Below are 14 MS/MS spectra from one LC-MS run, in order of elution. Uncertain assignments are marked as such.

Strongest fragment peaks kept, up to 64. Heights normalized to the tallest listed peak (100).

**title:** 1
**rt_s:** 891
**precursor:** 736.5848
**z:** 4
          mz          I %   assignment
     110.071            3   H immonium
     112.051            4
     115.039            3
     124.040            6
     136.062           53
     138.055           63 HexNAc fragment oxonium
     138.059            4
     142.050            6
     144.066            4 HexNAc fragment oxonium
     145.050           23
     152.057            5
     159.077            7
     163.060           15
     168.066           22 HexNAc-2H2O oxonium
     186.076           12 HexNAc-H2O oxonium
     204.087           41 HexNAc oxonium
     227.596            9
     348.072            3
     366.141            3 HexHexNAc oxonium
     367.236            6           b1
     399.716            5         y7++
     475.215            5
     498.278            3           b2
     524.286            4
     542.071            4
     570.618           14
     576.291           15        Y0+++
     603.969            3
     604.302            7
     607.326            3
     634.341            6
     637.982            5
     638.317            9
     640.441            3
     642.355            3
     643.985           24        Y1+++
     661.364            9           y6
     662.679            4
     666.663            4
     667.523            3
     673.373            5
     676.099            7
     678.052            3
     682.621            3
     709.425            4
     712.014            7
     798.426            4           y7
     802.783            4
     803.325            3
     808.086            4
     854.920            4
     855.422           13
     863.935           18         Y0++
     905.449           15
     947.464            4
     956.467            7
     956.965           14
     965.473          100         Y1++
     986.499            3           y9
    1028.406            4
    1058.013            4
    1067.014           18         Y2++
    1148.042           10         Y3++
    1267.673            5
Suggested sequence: [TMT6plex]-HMNETSHTQGSLR with an N-glycan of about 1216 Da, composition not settled
Match probability: 90%
Other candidates: -

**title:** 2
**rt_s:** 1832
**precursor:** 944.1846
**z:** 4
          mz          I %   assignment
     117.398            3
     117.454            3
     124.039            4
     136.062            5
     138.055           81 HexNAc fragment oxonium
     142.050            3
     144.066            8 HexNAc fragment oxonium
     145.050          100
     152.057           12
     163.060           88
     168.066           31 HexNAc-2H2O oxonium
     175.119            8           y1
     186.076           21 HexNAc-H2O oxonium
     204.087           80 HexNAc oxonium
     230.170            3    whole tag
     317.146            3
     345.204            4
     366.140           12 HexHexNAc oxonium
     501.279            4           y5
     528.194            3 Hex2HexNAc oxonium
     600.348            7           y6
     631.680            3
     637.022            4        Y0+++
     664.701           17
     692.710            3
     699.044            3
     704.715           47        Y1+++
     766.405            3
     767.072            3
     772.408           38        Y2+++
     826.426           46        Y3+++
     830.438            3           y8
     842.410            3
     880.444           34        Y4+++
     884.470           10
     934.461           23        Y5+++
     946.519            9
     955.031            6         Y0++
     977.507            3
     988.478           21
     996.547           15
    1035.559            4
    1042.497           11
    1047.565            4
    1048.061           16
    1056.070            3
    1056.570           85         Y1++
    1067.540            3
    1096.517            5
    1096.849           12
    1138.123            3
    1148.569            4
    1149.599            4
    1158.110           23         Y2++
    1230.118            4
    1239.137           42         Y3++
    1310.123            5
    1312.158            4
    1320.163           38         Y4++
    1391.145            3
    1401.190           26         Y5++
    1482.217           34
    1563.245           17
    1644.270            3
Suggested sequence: [TMT6plex]-DLTHLNRTEVPASAR carrying about 1865 Da of N-glycan of unsettled composition
Match probability: 90%
Other candidates: -

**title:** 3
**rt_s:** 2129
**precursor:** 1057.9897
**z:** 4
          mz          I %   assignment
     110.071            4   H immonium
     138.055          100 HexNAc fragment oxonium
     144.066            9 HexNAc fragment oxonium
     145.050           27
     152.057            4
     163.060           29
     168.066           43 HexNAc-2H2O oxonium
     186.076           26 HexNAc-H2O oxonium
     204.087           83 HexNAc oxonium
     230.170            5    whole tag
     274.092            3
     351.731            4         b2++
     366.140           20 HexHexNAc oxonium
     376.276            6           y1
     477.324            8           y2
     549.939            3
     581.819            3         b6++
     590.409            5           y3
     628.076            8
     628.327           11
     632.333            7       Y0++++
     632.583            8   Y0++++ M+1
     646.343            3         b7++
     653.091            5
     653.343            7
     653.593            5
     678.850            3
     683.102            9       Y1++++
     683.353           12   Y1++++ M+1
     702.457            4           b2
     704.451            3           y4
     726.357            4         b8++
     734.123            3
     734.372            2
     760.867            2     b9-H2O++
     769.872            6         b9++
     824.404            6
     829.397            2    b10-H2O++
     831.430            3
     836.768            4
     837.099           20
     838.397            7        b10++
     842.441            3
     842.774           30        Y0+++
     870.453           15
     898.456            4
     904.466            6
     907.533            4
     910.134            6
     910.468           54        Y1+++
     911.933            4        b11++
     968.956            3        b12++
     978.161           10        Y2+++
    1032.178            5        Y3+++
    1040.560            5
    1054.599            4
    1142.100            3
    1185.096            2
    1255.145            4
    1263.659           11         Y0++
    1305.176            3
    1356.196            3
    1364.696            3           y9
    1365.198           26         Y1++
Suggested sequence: [TMT6plex]-K[TMT6plex]DTC[Carbamidomethyl]AQEC[Carbamidomethyl]SHFNLTK[TMT6plex] carrying about 1703 Da of N-glycan of unsettled composition
Match probability: 90%
Other candidates: -

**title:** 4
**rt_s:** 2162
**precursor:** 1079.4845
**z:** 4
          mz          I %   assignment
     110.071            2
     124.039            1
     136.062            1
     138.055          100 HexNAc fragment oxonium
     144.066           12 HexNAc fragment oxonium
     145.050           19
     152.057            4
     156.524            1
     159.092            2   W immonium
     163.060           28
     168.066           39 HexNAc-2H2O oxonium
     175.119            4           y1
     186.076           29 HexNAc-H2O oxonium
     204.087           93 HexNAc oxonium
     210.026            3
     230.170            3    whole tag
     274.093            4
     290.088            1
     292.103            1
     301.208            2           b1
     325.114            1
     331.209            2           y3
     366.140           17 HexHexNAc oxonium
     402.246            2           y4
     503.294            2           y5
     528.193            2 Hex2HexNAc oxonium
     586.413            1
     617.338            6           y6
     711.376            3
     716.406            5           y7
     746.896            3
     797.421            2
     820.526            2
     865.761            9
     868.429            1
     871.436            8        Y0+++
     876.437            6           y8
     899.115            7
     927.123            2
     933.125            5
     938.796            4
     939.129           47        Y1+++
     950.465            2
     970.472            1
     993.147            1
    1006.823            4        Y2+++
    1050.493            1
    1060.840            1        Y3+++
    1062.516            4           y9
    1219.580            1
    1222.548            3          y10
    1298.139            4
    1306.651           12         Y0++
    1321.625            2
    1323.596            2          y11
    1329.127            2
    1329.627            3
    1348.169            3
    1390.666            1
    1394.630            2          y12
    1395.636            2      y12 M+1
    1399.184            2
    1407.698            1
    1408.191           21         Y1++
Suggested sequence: [TMT6plex]-AK[TMT6plex]QC[Carbamidomethyl]NGTATC[Carbamidomethyl]WC[Carbamidomethyl]VNTAGVR plus an N-glycan near 1703 Da; its composition is open
Match probability: 90%
Other candidates: -

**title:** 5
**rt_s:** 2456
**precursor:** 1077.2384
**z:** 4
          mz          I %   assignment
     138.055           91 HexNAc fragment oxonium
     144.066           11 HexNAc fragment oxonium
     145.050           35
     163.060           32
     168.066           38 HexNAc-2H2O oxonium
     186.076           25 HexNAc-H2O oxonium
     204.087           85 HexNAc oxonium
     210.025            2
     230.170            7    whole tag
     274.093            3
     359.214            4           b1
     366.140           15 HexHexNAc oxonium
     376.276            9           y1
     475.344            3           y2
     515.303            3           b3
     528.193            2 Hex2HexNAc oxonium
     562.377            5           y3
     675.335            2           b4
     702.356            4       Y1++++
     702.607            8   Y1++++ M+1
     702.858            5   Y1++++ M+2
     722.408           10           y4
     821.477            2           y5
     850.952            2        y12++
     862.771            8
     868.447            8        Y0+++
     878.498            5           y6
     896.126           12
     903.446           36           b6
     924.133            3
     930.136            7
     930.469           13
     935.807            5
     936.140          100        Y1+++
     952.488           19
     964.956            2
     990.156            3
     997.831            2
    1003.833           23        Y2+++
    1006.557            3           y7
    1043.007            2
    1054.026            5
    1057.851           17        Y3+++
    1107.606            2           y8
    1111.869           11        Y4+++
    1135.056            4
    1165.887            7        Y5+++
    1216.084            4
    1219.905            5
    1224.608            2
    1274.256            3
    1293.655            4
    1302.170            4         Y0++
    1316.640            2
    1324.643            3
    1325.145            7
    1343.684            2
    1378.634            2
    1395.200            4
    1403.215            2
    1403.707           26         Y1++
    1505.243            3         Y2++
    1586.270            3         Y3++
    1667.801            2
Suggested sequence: [TMT6plex]-EGVC[Carbamidomethyl]IDWRN[Glycan:HexNAc2Hex8]HTQGVC[Carbamidomethyl]SVK[TMT6plex]
Match probability: 90%
Other candidates: -
PTMs: a TMT 6/10/11-plex tag on the N-terminus, carbamidomethylation on C4, an N-glycan of composition HexNAc2Hex8 on N9, carbamidomethylation on C15 and a TMT 6/10/11-plex tag on K18
Share of listed intensity explained: 74%
Residues whose order the peaks leave open: G2-V3, I5-D6, W7-H10

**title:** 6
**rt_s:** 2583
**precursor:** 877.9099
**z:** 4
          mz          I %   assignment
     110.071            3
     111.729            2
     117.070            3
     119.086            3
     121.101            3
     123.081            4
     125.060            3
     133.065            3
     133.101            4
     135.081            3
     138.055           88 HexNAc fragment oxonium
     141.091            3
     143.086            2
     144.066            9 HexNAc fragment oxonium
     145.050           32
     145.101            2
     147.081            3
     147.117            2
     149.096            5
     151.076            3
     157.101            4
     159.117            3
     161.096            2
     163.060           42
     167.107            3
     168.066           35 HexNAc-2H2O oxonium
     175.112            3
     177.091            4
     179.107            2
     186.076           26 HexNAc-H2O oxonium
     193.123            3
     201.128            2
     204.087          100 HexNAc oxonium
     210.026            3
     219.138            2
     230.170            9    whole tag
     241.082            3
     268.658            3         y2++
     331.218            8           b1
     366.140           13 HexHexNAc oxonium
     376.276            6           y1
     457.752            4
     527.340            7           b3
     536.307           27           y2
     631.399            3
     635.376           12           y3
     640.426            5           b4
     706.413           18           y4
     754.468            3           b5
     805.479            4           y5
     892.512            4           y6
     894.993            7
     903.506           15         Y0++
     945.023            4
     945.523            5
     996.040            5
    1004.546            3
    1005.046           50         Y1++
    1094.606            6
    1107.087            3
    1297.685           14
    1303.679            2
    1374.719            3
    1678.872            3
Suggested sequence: [TMT6plex]-TPVLNC[Carbamidomethyl]SVAVC[Carbamidomethyl]K[TMT6plex] carrying about 1703 Da of N-glycan of unsettled composition
Match probability: 90%
Other candidates: -

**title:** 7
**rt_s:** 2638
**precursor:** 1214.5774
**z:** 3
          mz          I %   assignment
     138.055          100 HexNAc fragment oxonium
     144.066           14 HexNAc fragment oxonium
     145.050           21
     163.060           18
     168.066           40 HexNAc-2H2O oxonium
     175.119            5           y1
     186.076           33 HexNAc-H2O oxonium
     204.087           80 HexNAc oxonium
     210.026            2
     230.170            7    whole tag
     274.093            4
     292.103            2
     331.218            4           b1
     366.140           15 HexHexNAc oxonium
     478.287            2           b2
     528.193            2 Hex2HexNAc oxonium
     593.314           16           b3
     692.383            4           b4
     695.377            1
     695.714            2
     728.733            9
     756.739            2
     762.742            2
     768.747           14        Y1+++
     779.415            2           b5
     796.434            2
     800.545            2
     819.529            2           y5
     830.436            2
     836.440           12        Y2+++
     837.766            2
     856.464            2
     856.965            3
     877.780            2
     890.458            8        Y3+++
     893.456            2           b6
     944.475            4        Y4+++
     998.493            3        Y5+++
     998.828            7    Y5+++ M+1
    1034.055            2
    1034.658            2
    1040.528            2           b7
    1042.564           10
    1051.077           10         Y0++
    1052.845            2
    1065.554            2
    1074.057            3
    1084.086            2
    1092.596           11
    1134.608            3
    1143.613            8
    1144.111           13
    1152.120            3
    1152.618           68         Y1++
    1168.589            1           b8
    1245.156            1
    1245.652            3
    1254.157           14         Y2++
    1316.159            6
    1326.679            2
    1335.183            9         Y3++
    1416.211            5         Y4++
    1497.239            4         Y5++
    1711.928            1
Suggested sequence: [TMT6plex]-TFDVSNFQNSSIK[TMT6plex]R, glycosylated (about 1541 Da of glycan, composition uncertain)
Match probability: 90%
Other candidates: -

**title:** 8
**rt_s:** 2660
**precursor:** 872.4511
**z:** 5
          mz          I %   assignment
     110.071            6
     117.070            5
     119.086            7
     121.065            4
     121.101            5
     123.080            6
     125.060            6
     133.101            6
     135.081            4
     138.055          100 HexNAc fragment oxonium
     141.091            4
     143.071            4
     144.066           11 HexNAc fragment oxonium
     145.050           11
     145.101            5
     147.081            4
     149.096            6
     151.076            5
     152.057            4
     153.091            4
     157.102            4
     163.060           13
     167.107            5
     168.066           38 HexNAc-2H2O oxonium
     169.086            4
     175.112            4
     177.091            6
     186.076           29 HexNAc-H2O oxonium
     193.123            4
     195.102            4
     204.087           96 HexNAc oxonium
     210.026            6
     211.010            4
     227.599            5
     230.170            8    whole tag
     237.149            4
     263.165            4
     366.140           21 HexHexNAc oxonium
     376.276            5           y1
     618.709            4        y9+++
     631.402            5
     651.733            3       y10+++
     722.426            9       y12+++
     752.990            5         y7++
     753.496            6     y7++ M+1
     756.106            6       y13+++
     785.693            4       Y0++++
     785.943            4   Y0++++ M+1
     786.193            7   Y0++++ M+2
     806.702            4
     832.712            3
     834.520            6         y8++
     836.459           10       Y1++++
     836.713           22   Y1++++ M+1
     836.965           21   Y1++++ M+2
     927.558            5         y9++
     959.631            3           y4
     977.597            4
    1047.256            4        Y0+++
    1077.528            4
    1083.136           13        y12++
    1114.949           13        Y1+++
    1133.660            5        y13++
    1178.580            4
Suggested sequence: [TMT6plex]-SQNDTVTPDVWYTSK[TMT6plex]PEK[TMT6plex]K[TMT6plex] with an N-glycan of about 1216 Da, composition not settled, taking the precursor as the M+2 isotope peak
Match probability: 90%
Other candidates: -

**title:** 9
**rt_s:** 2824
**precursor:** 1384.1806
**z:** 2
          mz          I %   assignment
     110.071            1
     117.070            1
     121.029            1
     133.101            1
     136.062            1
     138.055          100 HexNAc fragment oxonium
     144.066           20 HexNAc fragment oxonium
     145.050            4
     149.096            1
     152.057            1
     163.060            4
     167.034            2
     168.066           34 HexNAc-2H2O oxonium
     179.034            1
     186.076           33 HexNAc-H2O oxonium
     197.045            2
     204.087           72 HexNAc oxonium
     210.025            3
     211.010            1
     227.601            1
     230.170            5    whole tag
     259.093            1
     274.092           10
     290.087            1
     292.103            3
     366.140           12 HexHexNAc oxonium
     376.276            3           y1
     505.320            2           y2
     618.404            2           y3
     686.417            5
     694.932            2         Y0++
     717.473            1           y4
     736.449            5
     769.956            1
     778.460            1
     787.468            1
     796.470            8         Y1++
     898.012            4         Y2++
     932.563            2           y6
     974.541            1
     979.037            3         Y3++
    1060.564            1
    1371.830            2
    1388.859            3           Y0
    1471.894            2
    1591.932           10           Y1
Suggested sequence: [TMT6plex]-NISQVLEK[TMT6plex] with an N-glycan of about 1379 Da, composition not settled
Match probability: 90%
Other candidates: -

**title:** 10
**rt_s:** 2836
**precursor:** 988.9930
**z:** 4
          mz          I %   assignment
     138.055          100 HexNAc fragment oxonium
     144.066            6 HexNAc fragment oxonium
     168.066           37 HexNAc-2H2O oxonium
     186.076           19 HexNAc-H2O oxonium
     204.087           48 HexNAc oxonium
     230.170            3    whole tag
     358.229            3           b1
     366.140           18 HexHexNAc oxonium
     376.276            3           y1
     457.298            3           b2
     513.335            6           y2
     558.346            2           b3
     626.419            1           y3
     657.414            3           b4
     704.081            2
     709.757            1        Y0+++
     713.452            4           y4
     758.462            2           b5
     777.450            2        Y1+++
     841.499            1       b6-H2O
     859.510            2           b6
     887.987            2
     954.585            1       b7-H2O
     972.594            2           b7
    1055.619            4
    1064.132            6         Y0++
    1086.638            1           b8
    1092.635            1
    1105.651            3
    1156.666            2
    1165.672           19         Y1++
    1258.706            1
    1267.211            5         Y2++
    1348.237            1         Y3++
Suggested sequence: [TMT6plex]-QVTVTTLNTNISIHK[TMT6plex] with an N-glycan of about 1826 Da, composition not settled
Match probability: 90%
Other candidates: -

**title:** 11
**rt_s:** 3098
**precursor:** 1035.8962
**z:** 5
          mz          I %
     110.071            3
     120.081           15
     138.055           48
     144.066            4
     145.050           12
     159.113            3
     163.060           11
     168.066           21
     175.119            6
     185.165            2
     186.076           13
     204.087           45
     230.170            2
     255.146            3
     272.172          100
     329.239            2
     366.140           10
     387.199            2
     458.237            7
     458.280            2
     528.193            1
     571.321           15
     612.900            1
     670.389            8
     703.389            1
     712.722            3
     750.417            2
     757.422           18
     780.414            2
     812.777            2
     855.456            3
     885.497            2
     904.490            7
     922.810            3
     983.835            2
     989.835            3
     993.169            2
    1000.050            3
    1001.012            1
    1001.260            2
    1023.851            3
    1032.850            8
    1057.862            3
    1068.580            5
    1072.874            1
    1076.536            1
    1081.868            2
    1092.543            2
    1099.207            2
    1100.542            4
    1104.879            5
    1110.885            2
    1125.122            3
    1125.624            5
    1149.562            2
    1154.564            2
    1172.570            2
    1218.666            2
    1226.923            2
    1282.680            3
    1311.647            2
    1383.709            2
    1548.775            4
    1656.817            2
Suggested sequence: not identified

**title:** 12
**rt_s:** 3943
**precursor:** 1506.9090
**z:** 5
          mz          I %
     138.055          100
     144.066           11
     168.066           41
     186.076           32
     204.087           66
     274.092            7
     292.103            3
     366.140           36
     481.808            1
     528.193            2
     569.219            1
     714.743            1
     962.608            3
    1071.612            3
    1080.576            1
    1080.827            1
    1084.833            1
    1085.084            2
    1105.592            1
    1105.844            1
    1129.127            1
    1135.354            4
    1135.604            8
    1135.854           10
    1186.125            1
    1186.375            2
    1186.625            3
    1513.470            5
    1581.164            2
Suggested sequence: not identified

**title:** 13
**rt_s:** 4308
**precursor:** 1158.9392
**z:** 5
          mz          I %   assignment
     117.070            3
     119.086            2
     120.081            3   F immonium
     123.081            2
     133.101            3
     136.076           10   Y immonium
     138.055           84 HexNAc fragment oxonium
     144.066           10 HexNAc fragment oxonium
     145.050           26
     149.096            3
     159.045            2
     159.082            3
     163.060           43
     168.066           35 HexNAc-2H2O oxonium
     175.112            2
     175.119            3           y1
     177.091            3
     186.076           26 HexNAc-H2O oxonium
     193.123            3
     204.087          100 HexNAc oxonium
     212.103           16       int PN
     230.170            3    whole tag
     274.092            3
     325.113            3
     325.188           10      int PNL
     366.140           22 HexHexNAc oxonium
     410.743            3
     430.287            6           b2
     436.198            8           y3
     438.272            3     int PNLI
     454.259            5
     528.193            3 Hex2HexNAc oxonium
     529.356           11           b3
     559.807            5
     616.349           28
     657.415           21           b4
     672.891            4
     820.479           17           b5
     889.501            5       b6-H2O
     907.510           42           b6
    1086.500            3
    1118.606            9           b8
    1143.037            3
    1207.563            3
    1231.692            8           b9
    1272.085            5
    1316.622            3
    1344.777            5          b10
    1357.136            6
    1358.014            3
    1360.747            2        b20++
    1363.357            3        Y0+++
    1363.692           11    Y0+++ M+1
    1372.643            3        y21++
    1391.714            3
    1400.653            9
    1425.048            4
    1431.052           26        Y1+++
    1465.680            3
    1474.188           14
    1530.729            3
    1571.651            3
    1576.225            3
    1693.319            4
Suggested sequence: [TMT6plex]-TVVQYSPNLIFSGIEEIQK[TMT6plex]DSC[Carbamidomethyl]ESNQN[Glycan:HexNAc2Hex8]ITC[Carbamidomethyl]R
Match probability: 90%
Other candidates: -
PTMs: a TMT 6/10/11-plex tag on the N-terminus, a TMT 6/10/11-plex tag on K19, carbamidomethylation on C22, an N-glycan of composition HexNAc2Hex8 on N27 and carbamidomethylation on C30
Share of listed intensity explained: 70%
Residues whose order the peaks leave open: T1-V2, P7-N8, F11-D20, S21-I28, T29-C30

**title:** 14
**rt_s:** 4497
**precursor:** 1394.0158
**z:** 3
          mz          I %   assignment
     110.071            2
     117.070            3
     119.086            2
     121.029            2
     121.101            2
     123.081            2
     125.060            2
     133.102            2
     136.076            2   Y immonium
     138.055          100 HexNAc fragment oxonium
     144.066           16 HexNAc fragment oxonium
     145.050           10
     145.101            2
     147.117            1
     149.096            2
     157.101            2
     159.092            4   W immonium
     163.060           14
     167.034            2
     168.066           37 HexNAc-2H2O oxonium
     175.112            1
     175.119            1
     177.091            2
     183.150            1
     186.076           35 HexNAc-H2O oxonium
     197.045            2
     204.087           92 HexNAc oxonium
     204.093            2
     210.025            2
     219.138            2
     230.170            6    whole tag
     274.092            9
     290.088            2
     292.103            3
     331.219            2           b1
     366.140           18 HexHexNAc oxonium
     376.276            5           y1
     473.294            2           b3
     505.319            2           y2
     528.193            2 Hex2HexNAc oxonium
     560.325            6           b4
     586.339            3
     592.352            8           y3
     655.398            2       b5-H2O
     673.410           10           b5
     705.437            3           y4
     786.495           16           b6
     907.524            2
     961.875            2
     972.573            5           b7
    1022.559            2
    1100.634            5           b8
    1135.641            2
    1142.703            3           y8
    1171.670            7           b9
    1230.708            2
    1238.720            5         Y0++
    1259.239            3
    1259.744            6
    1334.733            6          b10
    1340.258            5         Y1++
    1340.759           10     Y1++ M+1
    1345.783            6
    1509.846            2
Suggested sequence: [TMT6plex]-TAASILWQAYPILNISEK[TMT6plex] carrying about 1703 Da of N-glycan of unsettled composition, taking the precursor as the M+1 isotope peak
Match probability: 90%
Other candidates: -

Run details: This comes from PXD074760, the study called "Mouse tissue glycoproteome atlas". The material is from Mus musculus. Experimental condition: strain: C57BL/6N; material: small intestine; extract: glycopeptide enriched (ZIC-HILIC); sex: 5 male and 5 female mice plus pooled reference in one TMT set. The enzyme used for digestion was trypsin. Instrument: Orbitrap Exploris 240 (fragmentation by HCD).